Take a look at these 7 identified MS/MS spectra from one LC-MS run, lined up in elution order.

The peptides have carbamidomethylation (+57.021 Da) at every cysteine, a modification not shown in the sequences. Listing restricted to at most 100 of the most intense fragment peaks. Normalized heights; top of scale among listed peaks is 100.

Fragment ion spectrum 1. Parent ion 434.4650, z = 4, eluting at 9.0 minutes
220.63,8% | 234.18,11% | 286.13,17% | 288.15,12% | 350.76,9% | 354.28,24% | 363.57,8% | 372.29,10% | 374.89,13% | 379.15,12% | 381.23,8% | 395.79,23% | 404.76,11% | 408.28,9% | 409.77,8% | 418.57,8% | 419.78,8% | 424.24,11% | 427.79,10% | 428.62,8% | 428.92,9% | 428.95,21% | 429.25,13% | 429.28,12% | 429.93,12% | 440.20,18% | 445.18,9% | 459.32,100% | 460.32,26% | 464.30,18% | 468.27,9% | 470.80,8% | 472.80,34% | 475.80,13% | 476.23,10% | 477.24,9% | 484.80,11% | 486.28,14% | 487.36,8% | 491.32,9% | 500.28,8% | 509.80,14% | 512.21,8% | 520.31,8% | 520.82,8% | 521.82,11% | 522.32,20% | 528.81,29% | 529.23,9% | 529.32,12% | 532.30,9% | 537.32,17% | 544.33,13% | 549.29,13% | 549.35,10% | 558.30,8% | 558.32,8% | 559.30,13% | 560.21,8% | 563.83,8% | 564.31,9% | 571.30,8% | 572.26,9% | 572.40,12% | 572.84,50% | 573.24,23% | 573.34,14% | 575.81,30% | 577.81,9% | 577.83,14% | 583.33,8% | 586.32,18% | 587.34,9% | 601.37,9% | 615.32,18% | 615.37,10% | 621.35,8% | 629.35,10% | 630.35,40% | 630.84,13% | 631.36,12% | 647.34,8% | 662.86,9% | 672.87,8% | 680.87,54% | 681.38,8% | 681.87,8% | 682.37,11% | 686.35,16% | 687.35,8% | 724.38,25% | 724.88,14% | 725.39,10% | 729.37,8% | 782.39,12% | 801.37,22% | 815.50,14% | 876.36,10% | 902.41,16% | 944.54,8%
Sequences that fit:
* ATDSTDAEEDKIPKKS (prob. 99%)
Precursor mass error: -0.6 ppm
Protein match: S-arrestin (SAG, P10523)
Taxon: Homo sapiens
Termini: one end was not made by the enzyme
Peak annotations:
y2	234.18
b3	288.15
y4	459.32
y4 13C	460.32
y8^2+	472.80
b5	476.23
y9^2+	537.32
y10-H2O^2+	563.83
y5	572.40
y10^2+	572.84
y11^2+	630.35
y12^2+	680.87
y13^2+	724.38
y7 or b15^2+	815.50
y8	944.54

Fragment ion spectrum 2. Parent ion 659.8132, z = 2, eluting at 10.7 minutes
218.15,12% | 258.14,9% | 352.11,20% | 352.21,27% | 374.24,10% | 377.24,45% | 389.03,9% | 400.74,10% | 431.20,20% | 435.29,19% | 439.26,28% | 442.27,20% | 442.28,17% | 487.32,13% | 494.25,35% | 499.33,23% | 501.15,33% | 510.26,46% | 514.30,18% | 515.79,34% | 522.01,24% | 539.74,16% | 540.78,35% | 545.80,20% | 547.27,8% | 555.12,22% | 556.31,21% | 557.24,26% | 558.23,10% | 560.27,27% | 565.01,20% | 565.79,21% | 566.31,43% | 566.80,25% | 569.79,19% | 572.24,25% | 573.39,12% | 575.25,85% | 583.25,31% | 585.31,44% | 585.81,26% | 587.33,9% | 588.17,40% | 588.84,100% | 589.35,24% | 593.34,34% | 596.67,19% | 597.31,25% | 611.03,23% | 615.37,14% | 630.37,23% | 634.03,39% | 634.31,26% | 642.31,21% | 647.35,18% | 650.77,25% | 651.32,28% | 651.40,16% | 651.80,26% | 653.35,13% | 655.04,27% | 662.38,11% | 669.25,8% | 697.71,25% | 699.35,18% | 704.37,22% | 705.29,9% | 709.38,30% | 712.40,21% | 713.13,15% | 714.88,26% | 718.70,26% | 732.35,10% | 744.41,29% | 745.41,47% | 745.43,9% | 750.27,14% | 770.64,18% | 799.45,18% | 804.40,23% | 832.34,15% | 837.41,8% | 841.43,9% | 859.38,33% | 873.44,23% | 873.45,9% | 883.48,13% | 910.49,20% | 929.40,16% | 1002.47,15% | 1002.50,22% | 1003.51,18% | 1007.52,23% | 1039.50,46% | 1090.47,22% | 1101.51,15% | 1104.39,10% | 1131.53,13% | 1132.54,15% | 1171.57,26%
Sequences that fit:
* STQEEEQLRAQ (prob. 90%)
Precursor mass error: -3.2 ppm
Protein match: Phytanoyl-CoA dioxygenase domain-containing protein 1 (PHYHD1, Q5SRE7)
Taxon: Homo sapiens
Termini: one end was not made by the enzyme
Peak annotations:
y2	218.15
y3	374.24
y4	487.32
b5-H2O	557.24
b5	575.25
y5	615.37
precursor-H2O^2+	650.77
b6	704.37
b6 13C	705.29
y6	744.41
b7	832.34
y7	873.44
y8	1002.50
b9	1101.51

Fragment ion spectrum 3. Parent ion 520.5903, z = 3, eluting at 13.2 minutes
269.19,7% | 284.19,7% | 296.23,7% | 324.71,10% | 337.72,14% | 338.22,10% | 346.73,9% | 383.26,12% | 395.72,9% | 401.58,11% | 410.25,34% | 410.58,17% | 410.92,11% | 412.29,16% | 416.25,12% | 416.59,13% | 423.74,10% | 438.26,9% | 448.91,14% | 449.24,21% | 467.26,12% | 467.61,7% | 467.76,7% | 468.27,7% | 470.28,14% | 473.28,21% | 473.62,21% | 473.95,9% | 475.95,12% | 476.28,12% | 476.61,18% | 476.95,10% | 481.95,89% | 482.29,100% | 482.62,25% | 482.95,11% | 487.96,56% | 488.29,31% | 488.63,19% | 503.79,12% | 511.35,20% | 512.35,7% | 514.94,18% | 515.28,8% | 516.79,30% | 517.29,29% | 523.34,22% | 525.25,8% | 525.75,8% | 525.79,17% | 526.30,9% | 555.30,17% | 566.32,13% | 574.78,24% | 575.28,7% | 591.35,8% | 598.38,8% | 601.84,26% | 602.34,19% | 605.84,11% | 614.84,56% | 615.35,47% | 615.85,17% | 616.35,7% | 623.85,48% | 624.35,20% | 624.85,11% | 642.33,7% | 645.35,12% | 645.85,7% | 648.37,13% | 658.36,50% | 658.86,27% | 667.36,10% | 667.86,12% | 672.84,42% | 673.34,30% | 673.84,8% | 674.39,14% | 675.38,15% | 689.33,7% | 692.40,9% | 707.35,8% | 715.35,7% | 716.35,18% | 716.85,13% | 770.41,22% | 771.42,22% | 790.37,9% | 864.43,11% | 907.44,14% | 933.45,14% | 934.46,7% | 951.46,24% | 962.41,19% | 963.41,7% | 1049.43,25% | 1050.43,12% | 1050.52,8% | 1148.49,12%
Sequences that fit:
* KSPVVSGDTS[Phospho]PRHL (prob. 90%)
Precursor mass error: -0.9 ppm
Protein match: Microtubule-associated protein tau (MAPT, P10636)
Taxon: Homo sapiens
Peak annotations:
y2	269.19
b4	412.29
y8^2+	481.95
precursor-H3PO4^3+	487.96
b5	511.35
b5 13C	512.35
y9^2+	525.25
y10^2+	574.78
y5-H3PO4	591.35
b6	598.38
y11^2+	624.35
y12^2+	672.84
y5	689.33
y6-H3PO4	692.40
y13-H2O^2+	707.35
y13^2+	716.35
b8	770.41
y6	790.37
y8-H3PO4	864.43
y8	962.41
y8 13C	963.41
y9	1049.43
y9 13C	1050.43
y10	1148.49

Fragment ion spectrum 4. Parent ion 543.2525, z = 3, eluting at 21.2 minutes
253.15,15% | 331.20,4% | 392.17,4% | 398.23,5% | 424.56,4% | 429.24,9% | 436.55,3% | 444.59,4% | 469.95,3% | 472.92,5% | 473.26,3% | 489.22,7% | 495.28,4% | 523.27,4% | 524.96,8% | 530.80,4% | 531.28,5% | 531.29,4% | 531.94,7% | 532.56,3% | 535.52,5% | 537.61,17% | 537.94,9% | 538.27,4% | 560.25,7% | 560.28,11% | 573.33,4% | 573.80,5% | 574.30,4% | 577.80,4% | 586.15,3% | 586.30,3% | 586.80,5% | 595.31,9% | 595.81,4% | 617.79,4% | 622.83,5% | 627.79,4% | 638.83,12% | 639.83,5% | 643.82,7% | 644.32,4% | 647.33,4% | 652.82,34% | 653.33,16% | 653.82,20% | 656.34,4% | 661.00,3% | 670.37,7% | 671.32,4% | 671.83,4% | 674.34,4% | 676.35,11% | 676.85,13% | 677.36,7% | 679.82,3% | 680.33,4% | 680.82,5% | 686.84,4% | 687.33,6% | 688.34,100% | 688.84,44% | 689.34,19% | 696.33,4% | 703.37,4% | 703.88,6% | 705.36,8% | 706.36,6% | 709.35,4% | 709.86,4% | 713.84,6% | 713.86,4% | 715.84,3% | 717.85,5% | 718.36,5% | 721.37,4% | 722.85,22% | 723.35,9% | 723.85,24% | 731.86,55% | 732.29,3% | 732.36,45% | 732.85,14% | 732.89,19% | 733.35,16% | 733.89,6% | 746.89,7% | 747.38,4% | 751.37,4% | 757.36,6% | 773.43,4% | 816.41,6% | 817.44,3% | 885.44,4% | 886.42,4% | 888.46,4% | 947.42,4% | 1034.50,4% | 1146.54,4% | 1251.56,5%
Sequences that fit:
* SRGQMQKPFEDASF (prob. 99%)
Precursor mass error: -6.4 ppm
Protein match: Peptidyl-prolyl cis-trans isomerase NIMA-interacting 1 (PIN1, Q13526)
Taxon: Homo sapiens
Peak annotations:
y2	253.15
b4	429.24
precursor-H2O^3+	537.61
b5	560.28
b10^2+	595.31
b11^2+	652.82
b6 or b12^2+	688.34
b13-H2O^2+	722.85
b13^2+	731.86
b7	816.41
b7 13C	817.44

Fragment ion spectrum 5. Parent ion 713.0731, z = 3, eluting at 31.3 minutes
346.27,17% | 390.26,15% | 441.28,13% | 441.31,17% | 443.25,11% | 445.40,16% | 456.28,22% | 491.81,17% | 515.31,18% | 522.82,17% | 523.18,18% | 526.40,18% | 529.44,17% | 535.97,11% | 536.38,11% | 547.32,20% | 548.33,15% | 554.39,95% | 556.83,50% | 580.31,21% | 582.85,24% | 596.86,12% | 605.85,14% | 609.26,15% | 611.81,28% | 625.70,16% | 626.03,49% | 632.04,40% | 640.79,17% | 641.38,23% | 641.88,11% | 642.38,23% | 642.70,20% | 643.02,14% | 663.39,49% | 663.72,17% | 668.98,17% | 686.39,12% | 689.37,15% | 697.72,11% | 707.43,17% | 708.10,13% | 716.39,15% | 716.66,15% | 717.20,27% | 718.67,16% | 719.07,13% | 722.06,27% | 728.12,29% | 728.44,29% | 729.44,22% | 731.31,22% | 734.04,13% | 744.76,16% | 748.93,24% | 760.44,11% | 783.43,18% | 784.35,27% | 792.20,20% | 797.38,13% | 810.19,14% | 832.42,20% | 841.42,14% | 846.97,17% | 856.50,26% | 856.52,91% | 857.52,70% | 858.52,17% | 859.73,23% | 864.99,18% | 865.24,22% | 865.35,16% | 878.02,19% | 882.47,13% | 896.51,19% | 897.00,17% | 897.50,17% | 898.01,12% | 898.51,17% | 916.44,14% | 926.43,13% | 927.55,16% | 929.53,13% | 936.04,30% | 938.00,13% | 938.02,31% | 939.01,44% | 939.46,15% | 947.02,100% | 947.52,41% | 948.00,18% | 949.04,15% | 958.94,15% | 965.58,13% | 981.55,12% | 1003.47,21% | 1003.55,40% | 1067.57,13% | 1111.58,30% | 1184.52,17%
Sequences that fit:
* KNVVLPTETEVAPAKDVTLL (prob. 99%)
Precursor mass error: -3.1 ppm
Protein match: Microtubule-associated protein 4 (MAP4, P27816)
Taxon: Homo sapiens
Termini: one end was not made by the enzyme
Peak annotations:
y3	346.27
b4 or b8^2+	441.28
y4	445.40
b5-H2O	536.38
b5	554.39
b11^2+	605.85
b18^3+	632.04
b12^2+	641.38
b16^2+	846.97
y8	856.52
b17^2+	896.51
y17^2+	898.51
y9	927.55
b18-H2O^2+	938.02
b18^2+	947.02
b19^2+	1003.55
b10	1111.58

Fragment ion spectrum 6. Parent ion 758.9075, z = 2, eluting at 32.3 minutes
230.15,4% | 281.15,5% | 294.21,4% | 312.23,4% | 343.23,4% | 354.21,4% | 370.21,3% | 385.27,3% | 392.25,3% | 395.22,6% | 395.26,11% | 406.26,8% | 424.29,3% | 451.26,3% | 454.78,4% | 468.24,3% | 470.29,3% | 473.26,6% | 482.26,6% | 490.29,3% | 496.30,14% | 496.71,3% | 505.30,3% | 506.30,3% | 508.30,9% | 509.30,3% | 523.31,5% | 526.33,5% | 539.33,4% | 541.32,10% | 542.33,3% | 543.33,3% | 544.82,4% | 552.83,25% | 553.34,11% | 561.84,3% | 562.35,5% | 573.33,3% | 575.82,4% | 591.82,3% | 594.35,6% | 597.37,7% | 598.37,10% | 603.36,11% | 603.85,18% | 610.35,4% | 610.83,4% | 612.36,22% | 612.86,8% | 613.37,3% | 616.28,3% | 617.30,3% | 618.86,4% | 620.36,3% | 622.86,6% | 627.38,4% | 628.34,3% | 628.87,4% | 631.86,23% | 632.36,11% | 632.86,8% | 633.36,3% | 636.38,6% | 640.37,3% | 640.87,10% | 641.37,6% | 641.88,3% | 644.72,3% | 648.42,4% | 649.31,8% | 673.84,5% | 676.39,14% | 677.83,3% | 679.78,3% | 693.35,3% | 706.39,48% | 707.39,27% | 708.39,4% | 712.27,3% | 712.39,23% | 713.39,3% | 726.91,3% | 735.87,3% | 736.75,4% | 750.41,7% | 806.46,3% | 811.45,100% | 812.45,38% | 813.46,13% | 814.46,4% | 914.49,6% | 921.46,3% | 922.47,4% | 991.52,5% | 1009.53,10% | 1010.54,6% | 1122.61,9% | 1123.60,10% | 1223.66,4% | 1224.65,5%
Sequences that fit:
* NVRQVDVPTLTGAF (prob. 99%)
Precursor mass error: -2.7 ppm
Protein match: ATP synthase F(1) complex subunit delta, mitochondrial (ATP5F1D, P30049)
Taxon: Homo sapiens
Termini: one end was not made by the enzyme
Peak annotations:
y3	294.21
b3	370.21
y4	395.26
a4	470.29
y5-H2O	490.29
y5	508.30
y5 13C	509.30
b5	597.37
b11^2+	612.36
b12^2+	640.87
b13^2+	676.39
y7	706.39
y7 13C	707.39
b6	712.39
b6 13C	713.39
b7	811.45
b7 13C	812.45
b9-H2O	991.52
b9	1009.53
b9 13C	1010.54
b10	1122.61
b11	1223.66

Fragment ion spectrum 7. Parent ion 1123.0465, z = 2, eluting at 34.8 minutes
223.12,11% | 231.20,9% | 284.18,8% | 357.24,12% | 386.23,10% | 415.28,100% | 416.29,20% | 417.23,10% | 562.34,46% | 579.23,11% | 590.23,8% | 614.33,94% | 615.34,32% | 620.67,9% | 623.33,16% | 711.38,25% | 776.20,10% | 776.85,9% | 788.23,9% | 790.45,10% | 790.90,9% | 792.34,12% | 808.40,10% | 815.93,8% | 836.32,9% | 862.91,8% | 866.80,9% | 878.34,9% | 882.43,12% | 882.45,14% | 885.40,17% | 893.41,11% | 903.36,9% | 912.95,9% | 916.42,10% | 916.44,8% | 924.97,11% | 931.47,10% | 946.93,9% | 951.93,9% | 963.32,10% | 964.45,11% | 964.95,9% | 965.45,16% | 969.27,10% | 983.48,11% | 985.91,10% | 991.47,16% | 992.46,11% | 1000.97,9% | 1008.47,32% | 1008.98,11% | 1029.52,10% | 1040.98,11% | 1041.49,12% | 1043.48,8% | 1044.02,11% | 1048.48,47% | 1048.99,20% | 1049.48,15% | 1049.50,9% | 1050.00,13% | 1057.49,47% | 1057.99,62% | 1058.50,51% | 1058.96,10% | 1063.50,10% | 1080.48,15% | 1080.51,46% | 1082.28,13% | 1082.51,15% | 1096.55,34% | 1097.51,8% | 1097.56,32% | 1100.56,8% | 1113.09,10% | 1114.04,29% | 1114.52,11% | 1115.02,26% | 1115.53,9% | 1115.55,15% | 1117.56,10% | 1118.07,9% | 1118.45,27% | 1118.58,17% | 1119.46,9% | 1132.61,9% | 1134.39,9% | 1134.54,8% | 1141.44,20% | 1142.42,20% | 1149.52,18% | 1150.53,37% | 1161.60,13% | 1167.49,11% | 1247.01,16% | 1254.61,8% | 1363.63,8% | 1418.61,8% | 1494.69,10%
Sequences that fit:
* DLKEQPGNTISAGQEDFPSVL (prob. 99%)
Precursor mass error: -5.6 ppm
Protein match: Reticulon-4 (RTN4, Q9NQC3)
Taxon: Homo sapiens
Termini: one end was not made by the enzyme
Peak annotations:
y2	231.20
b3	357.24
y4	415.28
y4 13C	416.29
y5	562.34
b5	614.33
b5 13C	615.34
b6	711.38
b8	882.45
y8-H2O	916.44
b9-H2O	965.45
b9	983.48
y9	991.47
y9 13C	992.46
y19^2+	1008.98
b20^2+	1057.99
b10	1096.55
b10 13C	1097.51
precursor-H2O^2+	1114.04
y11	1149.52
b12	1254.61
y13	1363.63

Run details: Derived from Homo sapiens. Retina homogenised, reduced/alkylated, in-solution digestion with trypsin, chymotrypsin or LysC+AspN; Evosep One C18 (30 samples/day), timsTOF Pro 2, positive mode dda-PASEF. Enzyme: chymotrypsin. Mass spectrometer used: timsTOF Pro 2. Low-resolution MS/MS; allow 0.5 m/z on fragment masses.